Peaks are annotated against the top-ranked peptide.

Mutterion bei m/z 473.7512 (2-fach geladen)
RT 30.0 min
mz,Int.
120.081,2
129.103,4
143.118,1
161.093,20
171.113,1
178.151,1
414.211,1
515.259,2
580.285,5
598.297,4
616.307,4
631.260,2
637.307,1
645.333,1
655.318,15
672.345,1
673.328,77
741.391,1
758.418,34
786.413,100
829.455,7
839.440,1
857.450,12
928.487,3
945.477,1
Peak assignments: 161.093 y2; 414.211 b3; 515.259 b4; 616.307 b5; 673.328 b6; 786.413 b7; 857.450 b8; 598.297 b5-H2O; 655.318 b6-H2O; 839.440 b8-H2O; 645.333 a6; 758.418 a7; 829.455 a8; 143.118 internal GL-CO; 171.113 internal GL
Hits:
  REQTTGLAA	99%
Precursor mass error: -0.1 ppm; Share of listed intensity explained: 93%; Protein: GRIP1-associated protein 1 (GRIPAP1, Q4V328); Taxon: Homo sapiens; Measured neutral mass: 945.488 Da

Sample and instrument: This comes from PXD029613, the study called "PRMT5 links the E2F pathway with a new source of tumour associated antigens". Organism: Homo sapiens. These are peptides measured without any protease digest. Spectra from Orbitrap Fusion Lumos.